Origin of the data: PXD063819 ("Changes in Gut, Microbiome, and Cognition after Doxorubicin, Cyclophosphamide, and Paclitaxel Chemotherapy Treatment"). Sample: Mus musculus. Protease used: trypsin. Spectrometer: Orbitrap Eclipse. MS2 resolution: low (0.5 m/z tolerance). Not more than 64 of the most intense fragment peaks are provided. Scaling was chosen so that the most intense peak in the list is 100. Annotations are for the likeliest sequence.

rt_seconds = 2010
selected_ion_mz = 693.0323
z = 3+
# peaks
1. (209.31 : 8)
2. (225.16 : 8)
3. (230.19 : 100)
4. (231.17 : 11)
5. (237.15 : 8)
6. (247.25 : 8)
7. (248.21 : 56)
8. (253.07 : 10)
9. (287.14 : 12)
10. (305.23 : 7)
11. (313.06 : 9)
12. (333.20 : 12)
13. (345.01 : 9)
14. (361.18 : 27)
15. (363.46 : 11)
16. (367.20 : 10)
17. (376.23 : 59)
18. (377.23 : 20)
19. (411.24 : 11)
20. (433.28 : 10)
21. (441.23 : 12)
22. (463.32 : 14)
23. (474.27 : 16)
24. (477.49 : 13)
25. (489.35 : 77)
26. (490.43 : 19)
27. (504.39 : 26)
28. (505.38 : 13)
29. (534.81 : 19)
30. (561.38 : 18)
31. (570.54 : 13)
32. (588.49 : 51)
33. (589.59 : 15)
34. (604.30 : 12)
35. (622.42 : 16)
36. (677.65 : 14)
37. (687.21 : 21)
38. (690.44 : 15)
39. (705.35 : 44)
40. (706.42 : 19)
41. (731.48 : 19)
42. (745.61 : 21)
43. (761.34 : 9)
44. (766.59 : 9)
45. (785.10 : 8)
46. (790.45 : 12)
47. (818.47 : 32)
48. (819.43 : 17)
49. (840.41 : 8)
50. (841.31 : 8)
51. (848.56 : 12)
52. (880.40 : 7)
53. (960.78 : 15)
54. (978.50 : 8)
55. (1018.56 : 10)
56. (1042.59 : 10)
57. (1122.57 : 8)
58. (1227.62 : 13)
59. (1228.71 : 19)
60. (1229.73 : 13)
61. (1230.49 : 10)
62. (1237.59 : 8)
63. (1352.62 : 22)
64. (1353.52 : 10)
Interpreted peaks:
* 489.35 = y2
* 376.23 = y1
* 588.49 = y3
* 705.35 = b5
* 818.47 = b6
* 361.18 = b1
* 1352.62 = b11
* 745.61 = b12²⁺
* 377.23 = y1 13C
* 706.42 = b5 13C
* 490.43 = y2 13C
* 561.38 = b3
* 819.43 = b6 13C
* 474.27 = b2
* 589.59 = y3 13C
* 790.45 = a6
* 333.20 = a1
* 363.46 = y4²⁺
* 1353.52 = b11 13C
* 367.20 = y8³⁺
* 1042.59 = y7
* 1122.57 = b9
* 978.50 = b7
* 840.41 = y5
* 1237.59 = b10
Proposed sequence: [+229.1629]-MISSGIC[+57.0215]GSDDHVLK[+229.1629]
Posterior probability: 99%
Other candidates: nothing close
Modifications: a TMT 6/10/11-plex tag on the N-terminus, carbamidomethylation on C7 and a TMT 6/10/11-plex tag on K15
Molecular formula: C82[13C]8H151N21[15N]2O28S2
Calculated mass: 2076.0749 Da
Mass error: +0.1 ppm
Matched intensity: 48%
Source protein: Alcohol dehydrogenase 6A (class V) (Adh6a, E9Q5Z6)
Observed mass: 2076.075 Da